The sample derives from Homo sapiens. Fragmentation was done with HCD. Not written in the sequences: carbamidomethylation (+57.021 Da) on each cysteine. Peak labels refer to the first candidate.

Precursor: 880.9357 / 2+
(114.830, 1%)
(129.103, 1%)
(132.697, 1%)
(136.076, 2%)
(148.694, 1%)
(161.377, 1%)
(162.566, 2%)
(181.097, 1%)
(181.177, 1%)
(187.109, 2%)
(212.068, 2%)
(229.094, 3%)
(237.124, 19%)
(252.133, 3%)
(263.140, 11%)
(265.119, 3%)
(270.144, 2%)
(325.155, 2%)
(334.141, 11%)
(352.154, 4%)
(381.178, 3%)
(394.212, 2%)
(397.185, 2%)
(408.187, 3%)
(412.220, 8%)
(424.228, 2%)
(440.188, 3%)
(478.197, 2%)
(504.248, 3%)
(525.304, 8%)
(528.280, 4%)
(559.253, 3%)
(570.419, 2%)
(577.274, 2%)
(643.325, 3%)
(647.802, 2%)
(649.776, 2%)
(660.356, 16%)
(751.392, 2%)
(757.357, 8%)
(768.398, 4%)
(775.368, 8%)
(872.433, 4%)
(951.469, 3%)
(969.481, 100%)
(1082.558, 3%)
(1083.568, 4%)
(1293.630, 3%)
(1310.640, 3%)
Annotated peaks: 136.076 -> immonium Y, 187.109 -> int(SV), 229.094 -> int(NN), 237.124 -> a2, 263.140 -> y2, 265.119 -> b2, 334.141 -> b3-H2O, 352.154 -> b3, 504.248 -> y5, 643.325 -> y6-NH3, 660.356 -> y6, 757.357 -> y7-H2O, 775.368 -> y7, 872.433 -> y8, 951.469 -> y9-H2O, 969.481 -> y9, 1082.558 -> y10, 1083.568 -> y10 13C, 1293.630 -> y12-NH3, 1310.640 -> y12
Interpretation: TYSVNNLPPDRPGSPF (confidence 99%)
PTMs: none | Calculated mass: 1759.8529 Da | Precursor error: +2.2 ppm | Share of listed intensity explained: 74% | From protein: Uncharacterized protein C5orf34 (C5orf34, Q96MH7) | Observed mass: 1759.857 Da | Residues whose order the peaks leave open: T1-Y2, P12-S14, P15-F16